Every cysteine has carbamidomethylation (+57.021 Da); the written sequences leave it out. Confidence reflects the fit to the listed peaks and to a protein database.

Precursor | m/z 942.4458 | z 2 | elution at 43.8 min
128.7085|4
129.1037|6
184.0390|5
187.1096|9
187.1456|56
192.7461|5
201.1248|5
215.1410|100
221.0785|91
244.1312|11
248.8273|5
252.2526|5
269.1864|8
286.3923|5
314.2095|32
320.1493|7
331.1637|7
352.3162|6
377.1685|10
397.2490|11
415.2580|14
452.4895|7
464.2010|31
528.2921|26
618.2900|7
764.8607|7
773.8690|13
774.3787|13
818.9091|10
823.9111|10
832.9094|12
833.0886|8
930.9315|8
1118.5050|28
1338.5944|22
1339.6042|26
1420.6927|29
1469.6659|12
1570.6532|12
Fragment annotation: 221.0785 (y2), 320.1493 (y3), 377.1685 (y4), 464.2010 (y5), 1118.5050 (y11), 1338.5944 (y13), 215.1410 (b2), 314.2095 (b3), 415.2580 (b4), 1420.6927 (b13), 397.2490 (b4-H2O), 528.2921 (b5-H2O), 773.8690 (b15-H2O++), 187.1456 (a2), 187.1096 (internal VS), 201.1248 (internal VT), 244.1312 (internal SGV), 331.1637 (internal SGVS), 1339.6042 (y13 isotope)
Suggested sequence: TLVTMGYSTEHSISGVSD
Est. probability: 99%
Alternatives: none
Modifications: none | Elemental formula: C79H126N20O31S | Precursor mass error: +8.1 ppm | Protein: AP-1 complex subunit gamma-like 2 (AP1G2, O75843) | Species: Homo sapiens | Order taken from the database: T1-L2, G6-Y7, S8-I13, S17-D18

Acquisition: The biological source of the sample is Homo sapiens. Fragmentation mode: HCD.